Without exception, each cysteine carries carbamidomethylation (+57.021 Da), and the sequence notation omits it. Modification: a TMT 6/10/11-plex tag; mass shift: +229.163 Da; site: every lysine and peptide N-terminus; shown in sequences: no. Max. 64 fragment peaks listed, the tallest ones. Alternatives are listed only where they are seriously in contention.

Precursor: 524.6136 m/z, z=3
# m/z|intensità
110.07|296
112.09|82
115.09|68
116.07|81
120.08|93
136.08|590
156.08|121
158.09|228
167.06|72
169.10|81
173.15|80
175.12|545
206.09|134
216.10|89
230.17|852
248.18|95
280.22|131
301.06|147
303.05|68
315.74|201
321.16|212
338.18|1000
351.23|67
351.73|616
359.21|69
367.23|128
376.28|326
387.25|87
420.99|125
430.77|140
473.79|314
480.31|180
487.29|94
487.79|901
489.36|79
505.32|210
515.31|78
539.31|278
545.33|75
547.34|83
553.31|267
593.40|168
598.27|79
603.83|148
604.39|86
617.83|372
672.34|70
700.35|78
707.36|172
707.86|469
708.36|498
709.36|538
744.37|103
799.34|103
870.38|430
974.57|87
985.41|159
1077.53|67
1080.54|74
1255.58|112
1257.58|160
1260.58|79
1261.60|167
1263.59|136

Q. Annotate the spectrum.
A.
  175.12 y_1
  338.18 y_2
  598.27 y_4
  799.34 y_6
  870.38 y_7
  985.41 y_8
  351.73 b_2(2+)
  387.25 b_3(2+)
  430.77 b_4(2+)
  974.57 b_5
  487.79 b_5(2+)
  553.31 b_6(2+)
  617.83 b_7(2+)
  158.09 y_1-17
  321.16 y_2-17
  112.09 imm(R-17)
  136.08 imm(Y)
  230.17 intact tag

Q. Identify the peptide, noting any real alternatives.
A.
1. KN[Deamidated]ASNMEYR	99%

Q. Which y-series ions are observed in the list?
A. y1, y2, y4, y6, y7 and y8.

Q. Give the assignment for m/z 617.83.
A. m/z 617.83 is due to b_7(2+), that is, the first 7 residues (KNASNME), charge 2+.

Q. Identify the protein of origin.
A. Neuroplastin (Nptn, P97300), residues 195 to 203.